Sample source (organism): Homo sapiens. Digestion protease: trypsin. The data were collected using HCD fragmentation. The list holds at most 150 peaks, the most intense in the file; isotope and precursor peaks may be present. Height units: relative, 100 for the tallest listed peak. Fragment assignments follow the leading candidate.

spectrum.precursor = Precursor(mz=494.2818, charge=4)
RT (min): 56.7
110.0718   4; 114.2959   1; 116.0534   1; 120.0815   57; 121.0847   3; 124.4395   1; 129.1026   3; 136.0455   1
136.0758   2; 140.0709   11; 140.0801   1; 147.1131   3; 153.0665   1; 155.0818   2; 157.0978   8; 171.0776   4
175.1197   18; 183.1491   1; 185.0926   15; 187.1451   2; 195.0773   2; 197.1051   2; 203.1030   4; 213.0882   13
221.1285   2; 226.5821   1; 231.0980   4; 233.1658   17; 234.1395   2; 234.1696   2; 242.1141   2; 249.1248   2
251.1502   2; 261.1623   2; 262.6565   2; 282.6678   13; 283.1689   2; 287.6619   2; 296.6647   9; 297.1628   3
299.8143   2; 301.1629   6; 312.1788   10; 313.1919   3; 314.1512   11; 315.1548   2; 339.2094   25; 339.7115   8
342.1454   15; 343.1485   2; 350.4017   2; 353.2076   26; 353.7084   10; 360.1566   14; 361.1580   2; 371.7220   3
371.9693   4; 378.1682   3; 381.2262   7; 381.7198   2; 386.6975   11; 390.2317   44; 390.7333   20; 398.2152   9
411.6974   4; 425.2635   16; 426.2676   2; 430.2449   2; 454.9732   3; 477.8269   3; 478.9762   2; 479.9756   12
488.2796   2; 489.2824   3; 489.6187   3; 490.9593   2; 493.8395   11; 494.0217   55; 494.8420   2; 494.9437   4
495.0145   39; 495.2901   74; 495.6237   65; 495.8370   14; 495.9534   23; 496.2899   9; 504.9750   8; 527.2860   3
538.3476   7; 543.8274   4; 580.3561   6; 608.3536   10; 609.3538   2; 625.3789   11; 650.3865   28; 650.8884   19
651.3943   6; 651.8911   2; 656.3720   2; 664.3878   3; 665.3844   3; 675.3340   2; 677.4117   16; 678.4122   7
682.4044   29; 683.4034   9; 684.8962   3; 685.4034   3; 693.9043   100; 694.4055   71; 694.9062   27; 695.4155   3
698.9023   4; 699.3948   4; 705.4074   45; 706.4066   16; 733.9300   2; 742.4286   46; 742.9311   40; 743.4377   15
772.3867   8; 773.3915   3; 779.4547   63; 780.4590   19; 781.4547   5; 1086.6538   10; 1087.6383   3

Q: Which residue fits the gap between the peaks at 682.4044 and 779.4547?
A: Observed 97.0503, residue mass 97.0528, matched to proline (P).

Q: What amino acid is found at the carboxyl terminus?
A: The residue is arginine (R).

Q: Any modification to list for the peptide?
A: No, nothing to report.

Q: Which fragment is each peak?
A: y1 +R 175.1197 | y2 +H 312.1788 | y3 +L 425.2635 | y4 +L 538.3476 | y5 +S 625.3789 | y5++ 313.1919 | y6 +G 682.4044 | y7 +P 779.4547 | y7++ 390.2317 | y10 +PPL 1086.6538 | y10++ 543.8274 | y12++ +GR 650.3865 | y13++ +S 693.9043 | y14++ +P 742.4286 | b2 +ET 231.0980 | b3 +F 378.1682 | b6 +LPS 675.3340 | y4-NH3++ 261.1623 | y5-NH3 608.3536 | y6-H2O 664.3878 | y7-H2O++ 381.2262 | y7-NH3++ 381.7198 | y13-H2O++ 684.8962 | b2-H2O 213.0882 | b3-H2O 360.1566 | a2 203.1030 | int PG 155.0818 | int PS-CO 157.0978 | int PS 185.0926 | int TF-CO 221.1285 | int PSG 242.1141 | int TF 249.1248 | int LH 251.1502 | int SGR 301.1629 | int PSGR 398.2152 | imm. H 110.0718 | imm. F 120.0815 | imm. F isotope 121.0847 | b3-H2O isotope 361.1580 | y7++ isotope 390.7333 | y3 isotope 426.2676 | y5-NH3 isotope 609.3538 | y12++ isotope 650.8884 | y12++ 2nd isotope 651.3943 | y12++ 3rd isotope 651.8911 | y6 isotope 683.4034 | y13-H2O++ isotope 685.4034 | y13++ isotope 694.4055 | y13++ 2nd isotope 694.9062 | y14++ isotope 742.9311 | y14++ 2nd isotope 743.4377 | y7 isotope 780.4590

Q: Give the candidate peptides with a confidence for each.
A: ETFLPSGRPPLPGSLLHR [99%]

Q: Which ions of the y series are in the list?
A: y1, y2, y3, y4, y5, y6, y7, y10, y12, y13 and y14.

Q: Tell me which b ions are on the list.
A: b2, b3 and b6.